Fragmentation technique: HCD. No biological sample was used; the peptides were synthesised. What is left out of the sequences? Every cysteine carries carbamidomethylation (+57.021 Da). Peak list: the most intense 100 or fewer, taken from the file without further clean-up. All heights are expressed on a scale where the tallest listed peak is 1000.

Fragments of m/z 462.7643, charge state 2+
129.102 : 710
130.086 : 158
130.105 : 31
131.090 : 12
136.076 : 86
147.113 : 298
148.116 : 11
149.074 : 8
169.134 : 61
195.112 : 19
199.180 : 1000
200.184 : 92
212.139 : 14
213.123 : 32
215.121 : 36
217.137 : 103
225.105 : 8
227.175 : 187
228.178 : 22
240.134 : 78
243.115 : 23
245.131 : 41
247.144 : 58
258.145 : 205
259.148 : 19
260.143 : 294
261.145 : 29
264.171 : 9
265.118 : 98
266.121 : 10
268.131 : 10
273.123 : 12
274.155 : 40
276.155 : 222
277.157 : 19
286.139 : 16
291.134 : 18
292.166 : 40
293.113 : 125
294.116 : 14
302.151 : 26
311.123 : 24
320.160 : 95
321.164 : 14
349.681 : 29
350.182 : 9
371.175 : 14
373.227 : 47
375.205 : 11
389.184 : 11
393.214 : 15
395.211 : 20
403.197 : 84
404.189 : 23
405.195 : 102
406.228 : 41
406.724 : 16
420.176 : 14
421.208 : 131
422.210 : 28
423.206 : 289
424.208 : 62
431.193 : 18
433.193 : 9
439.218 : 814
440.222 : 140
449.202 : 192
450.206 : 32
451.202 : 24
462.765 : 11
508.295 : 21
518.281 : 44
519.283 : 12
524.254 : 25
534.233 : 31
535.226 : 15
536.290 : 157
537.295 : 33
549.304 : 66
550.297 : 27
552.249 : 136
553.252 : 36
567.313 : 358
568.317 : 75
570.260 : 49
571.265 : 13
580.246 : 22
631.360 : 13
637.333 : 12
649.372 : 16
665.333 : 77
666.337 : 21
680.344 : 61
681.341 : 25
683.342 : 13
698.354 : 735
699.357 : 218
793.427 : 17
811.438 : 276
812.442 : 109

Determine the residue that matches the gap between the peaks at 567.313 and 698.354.
The gap is 131.041, which matches methionine (M), residue mass 131.040.

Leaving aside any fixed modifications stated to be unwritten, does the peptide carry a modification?
None.

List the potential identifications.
{"IIMKYEK": "firm"}

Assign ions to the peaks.
a2 = 199.180, y3 = 439.218, y5 = 698.354, y1-H2O = 129.102, y4 = 567.313, y1 = 147.113, int MK = 260.143, int MKY = 423.206, y6 = 811.438, y2 = 276.155, y5 isotope = 699.357, y2-H2O = 258.145, b2 = 227.175, y1-NH3 = 130.086, int IMKY = 536.290, y3 isotope = 440.222, int MKYE = 552.249, y3-H2O = 421.208, int YE = 293.113, y6 isotope = 812.442, int IM-CO = 217.137, int YE-CO = 265.118, a2 isotope = 200.184, immonium Y = 136.076, y4 isotope = 568.317, y4-H2O = 549.304, int MKY isotope = 424.208, y5-H2O = 680.344, int IMK = 373.227, int IM = 245.131, int KY = 292.166, int MKYE isotope = 553.252, int IMKY isotope = 537.295, y1-H2O isotope = 130.105, int MK isotope = 261.145, y5++ = 349.681, y3-H2O isotope = 422.210, y5-H2O isotope = 681.341, b2 isotope = 228.178, y2-H2O isotope = 259.148, y2 isotope = 277.157, y6-H2O = 793.427, b5 = 649.372, int YE isotope = 294.116, b5-H2O = 631.360, y1-NH3 isotope = 131.090, precursor++ = 462.765, y1 isotope = 148.116, int YE-CO isotope = 266.121, int KY-CO = 264.171, y5++ isotope = 350.182

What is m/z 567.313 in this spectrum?
m/z 567.313 corresponds to y4, i.e. the last 4 residues (KYEK), charge 1+.

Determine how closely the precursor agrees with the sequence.
The mass error is -1.1 ppm, as the calculated m/z is 462.7648.